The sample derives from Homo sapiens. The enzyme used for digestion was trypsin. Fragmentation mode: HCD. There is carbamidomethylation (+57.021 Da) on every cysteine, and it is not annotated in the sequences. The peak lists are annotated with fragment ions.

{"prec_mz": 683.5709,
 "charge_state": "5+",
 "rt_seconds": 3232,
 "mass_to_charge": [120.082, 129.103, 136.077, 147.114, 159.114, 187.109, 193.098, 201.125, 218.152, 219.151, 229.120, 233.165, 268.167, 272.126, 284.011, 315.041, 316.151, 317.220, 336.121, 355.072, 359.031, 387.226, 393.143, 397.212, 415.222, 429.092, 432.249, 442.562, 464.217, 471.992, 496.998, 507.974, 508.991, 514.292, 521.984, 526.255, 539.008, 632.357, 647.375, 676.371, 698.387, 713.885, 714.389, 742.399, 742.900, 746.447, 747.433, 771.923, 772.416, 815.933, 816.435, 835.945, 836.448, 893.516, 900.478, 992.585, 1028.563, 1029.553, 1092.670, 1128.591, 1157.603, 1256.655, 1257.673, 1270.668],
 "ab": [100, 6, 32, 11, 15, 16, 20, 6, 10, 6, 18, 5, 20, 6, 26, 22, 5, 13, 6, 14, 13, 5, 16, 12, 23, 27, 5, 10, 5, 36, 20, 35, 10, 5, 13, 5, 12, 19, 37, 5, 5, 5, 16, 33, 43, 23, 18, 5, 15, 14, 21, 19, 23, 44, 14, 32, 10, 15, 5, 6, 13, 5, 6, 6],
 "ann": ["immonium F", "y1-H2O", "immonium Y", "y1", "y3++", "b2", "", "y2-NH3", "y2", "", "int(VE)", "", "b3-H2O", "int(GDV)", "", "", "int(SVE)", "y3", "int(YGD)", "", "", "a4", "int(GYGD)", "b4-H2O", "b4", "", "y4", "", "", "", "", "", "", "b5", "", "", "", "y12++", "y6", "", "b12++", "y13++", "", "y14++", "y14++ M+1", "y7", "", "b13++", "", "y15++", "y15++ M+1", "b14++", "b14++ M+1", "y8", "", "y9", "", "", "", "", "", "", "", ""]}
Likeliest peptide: VSVEVEKPREELFQLFGYGDVVFVSKDVAK
Confidence: 99%
Mods: none; Chemical formula: C158H245N37O47; Calculated mass: 3412.7919 Da; Error: +7.7 ppm; Bond coverage: 18 of 29; Protein match: Ketohexokinase (KHK, P50053); Taxon: Homo sapiens; Neutral mass: 3412.818 Da; Residues the ladder does not order: V1-S2, V3-E4, E6-L12, G19-V21, S25-K26